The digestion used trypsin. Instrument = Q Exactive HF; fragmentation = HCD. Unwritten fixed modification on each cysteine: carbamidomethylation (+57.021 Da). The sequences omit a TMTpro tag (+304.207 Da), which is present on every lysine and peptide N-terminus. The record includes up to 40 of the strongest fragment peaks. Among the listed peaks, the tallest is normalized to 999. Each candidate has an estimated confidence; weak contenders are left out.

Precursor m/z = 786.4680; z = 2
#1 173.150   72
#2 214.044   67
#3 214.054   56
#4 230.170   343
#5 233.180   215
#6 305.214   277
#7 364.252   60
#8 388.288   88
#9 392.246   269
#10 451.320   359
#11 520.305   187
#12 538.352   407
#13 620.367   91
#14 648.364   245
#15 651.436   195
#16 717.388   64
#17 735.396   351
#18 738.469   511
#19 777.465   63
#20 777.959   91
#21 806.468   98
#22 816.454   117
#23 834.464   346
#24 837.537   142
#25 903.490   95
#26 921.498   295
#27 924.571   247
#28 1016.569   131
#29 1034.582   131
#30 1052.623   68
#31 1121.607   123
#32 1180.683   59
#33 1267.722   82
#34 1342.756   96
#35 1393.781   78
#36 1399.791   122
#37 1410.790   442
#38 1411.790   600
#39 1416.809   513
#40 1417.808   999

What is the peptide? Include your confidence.
SQQSVSLSK
Estimated probability: 99%

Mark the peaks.
305.214 is cleaved tag | 364.252 is a(1) | 392.246 is b(1) | 451.320 is y(1) | 520.305 is b(2) | 538.352 is y(2) | 620.367 is a(3) | 648.364 is b(3) | 651.436 is y(3) | 717.388 is b(4)-H2O | 735.396 is b(4) | 738.469 is y(4) | 777.465 is p-H2O²⁺ | 777.959 is p-NH3²⁺ | 806.468 is a(5) | 816.454 is b(5)-H2O | 834.464 is b(5) | 837.537 is y(5) | 903.490 is b(6)-H2O | 921.498 is b(6) | 924.571 is y(6) | 1016.569 is b(7)-H2O | 1034.582 is b(7) | 1052.623 is y(7) | 1121.607 is b(8) | 1180.683 is y(8)

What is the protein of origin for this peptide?
A-kinase anchor protein 13 (AKAP13, Q12802), residues 1895 to 1903.

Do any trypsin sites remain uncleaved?
Missed sites: 0.

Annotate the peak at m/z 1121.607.
m/z 1121.607: b(8), the first 8 residues (SQQSVSLS), charge 1+.

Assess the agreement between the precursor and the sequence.
Expected m/z 786.4661; deviation +2.5 ppm.